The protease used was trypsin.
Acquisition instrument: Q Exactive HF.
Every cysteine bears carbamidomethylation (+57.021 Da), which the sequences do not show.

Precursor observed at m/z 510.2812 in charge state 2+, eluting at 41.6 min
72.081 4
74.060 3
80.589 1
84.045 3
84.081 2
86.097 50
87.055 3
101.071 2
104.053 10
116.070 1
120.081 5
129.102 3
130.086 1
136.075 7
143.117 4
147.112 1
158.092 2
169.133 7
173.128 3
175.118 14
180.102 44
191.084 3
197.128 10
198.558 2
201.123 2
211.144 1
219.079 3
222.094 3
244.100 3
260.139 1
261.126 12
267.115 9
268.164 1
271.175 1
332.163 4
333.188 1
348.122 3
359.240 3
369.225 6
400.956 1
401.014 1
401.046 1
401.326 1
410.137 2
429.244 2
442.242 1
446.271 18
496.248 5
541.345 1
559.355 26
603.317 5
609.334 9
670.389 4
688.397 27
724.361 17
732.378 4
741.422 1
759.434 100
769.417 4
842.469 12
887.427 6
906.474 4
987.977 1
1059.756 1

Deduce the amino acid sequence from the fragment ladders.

For the precursor at m/z 510.2812 in charge state 2+, the neutral mass is 1018.548 Da.

Series: y; read from: C-terminus; start: water plus a proton (19.018):
y1 175.118: +156.100 = R
y3 359.240: +184.122 = a gap that may be A + L/I (this step gives no order)
y4 446.271: +87.031 = S
y5 559.355: +113.084 = L/I
y6 688.397: +129.042 = E
y7 759.434: +71.037 = A
y8 906.474: +147.040 = M(+15.99)
Subtracting the last y ion from MH+: 113.08 = L/I

Starting from a proton (1.007), the b series reads from the N-terminus:
b2 261.126: +260.119 = a gap that may be L/I + M(+15.99), or P + Y (this step gives no order)
b3 332.163: +71.037 = A

These steps get as far as LM(+15.99)AELS[184.122 Da]R, leaving the gaps open. L stands for leucine or isoleucine, which have the same mass.

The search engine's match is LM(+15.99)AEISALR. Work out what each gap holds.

Gap 184.122 -> AL (184.121)
Peptide mass: 1018.548 Da (calculated).

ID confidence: 99%
Marked peaks: 175.118 y1 +R, 359.240 y3 +AL, 446.271 y4 +S, 559.355 y5 +I, 688.397 y6 +E, 759.434 y7 +A, 906.474 y8 +M(+15.99), 261.126 b2 +LM(+15.99), 332.163 b3 +A, 158.092 y1-NH3, 271.175 y2-NH3, 429.244 y4-NH3, 541.345 y5-H2O, 670.389 y6-H2O, 741.422 y7-H2O, 842.469 y8-CH4SO, 197.128 b2-CH4SO, 268.164 b3-CH4SO, 173.128 int. IS-CO, 191.084 int. M(+15.99)A-CO, 201.123 int. IS, 219.079 int. M(+15.99)A, 348.122 int. M(+15.99)AE, 84.045 Imm-E-H2O, 86.097 Imm-L/I, 104.053 Imm-M
Another precursor seems to contribute: MYDLYASR (2+), giving 333.188 y3, 410.137 b3, 496.248 y4, 609.334 y5, 724.361 y6, 887.427 y7